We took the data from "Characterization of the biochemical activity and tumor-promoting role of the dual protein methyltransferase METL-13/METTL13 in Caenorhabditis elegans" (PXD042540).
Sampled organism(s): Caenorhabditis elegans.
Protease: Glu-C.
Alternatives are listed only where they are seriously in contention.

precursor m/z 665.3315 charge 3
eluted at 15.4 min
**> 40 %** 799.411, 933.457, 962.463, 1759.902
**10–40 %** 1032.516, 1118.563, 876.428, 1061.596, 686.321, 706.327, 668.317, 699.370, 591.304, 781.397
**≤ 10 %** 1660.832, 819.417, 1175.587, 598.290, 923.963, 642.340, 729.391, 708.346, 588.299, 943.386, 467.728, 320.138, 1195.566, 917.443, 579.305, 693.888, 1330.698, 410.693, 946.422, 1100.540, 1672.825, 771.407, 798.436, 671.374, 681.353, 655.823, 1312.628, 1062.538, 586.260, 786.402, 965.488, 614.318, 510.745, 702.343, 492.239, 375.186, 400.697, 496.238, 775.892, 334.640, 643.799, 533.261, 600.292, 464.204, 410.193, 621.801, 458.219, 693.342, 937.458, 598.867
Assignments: y5 (591.304), y6 (706.327), y7 (819.417), y8 (876.428), y9 (933.457), y10 (1032.516), y11 (1195.566), y11 2+ (598.290), b6 (686.321), b7 (799.411), b8 (962.463), b10 (1118.563), b11 (1175.587), b11 2+ (588.299), b13 2+ (702.343), b15 (1660.832), b16 (1759.902), b17 2+ (923.963), y9-H2O 2+ (458.219), b6-H2O (668.317), b7-H2O (781.397), b10-H2O (1100.540), b13-H2O 2+ (693.342), a7 (771.407)
Interpretation: RNQDATIYVGGLDEKVSE (secure)
Calculated mass: 1992.9752 Da
Explained intensity: 78%
Observed mass: 1992.973 Da